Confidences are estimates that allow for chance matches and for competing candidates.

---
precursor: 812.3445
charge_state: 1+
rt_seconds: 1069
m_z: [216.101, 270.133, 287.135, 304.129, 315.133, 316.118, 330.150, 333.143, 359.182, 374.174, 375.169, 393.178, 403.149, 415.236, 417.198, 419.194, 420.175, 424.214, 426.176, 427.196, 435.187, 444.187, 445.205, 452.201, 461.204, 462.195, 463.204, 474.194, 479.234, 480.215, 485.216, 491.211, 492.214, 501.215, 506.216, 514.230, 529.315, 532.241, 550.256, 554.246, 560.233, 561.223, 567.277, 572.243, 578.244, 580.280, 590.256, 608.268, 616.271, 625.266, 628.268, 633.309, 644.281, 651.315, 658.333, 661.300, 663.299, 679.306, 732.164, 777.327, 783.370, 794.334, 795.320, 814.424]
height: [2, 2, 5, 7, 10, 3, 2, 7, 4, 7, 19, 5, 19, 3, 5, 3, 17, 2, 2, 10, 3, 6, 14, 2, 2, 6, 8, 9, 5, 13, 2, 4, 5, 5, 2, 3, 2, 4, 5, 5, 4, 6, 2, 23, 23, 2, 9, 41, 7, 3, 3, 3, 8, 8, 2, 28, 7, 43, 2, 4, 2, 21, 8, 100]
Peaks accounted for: int(SQ) = 216.101, int(ASQ) = 287.135, y3-H2O = 315.133, y3 = 333.143, int(SASQ) = 374.174, b4-H2O = 375.169, b4 = 393.178, y4-NH3 = 403.149, y4 = 420.175, b5-H2O = 462.195, b5 = 480.215, y5 = 491.211, y6-H2O = 560.233, y6-NH3 = 561.223, y6 = 578.244, a6 = 580.280, b6-H2O = 590.256, b6 = 608.268, a7 = 651.315, b7-H2O = 661.300, b7 = 679.306, p-H2O = 794.334, p-NH3 = 795.320
Hits:
1. SFSASQAD, probability 99%
Modifications: none
Formula: C33H49N9O15
Mass error: +3.0 ppm
Protein: Pro-glucagon (GCG, P01275)
Residues: 32-39
Neutral mass: 811.337 Da
Order not shown by the fragments: S1-F2

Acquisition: Source species: Homo sapiens. The sample: material: pancreatic islets; clinical group: non-diabetic donor; treatment: none (untreated); extract: HLA class I-bound peptides (W6/32 immunoprecipitation). No enzymatic digestion preceded the measurement of these peptides. The measurements were made on timsTOF SCP.